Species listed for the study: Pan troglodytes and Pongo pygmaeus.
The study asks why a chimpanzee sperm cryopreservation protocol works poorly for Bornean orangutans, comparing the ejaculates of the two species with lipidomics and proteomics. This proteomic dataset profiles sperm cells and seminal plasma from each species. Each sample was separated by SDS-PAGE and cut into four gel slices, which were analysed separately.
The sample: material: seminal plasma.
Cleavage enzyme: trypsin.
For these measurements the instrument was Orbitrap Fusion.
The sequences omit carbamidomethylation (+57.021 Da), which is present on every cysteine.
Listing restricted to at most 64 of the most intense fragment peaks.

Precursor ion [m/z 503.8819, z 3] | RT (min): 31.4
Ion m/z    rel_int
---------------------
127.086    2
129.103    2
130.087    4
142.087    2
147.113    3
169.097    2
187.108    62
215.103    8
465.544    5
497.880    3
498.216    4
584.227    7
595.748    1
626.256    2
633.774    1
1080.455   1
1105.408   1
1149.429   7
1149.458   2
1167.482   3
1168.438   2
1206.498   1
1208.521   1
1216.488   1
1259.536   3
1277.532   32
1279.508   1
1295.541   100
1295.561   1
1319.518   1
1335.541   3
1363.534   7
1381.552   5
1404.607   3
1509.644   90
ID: DVSQSSIYSQTEK + a potassium ion in place of a proton (+37.956 Da) (site open)
Confidence: 40%
What each peak is: 147.113 [y1]; 1080.455 [y9]; 1208.521 [y10]; 1295.561 [y11]; 465.544 [y12^3]; 215.103 [b2]; 1363.534 [b12]; 129.103 [y1-H2O]; 130.087 [y1-NH3]; 595.748 [y10-H2O^2]; 1277.532 [y11-H2O]; 187.108 [a2]; 1335.541 [a12]; 497.880 [prec-H2O^3]; 498.216 [prec-NH3^3]; 1509.644 [prec]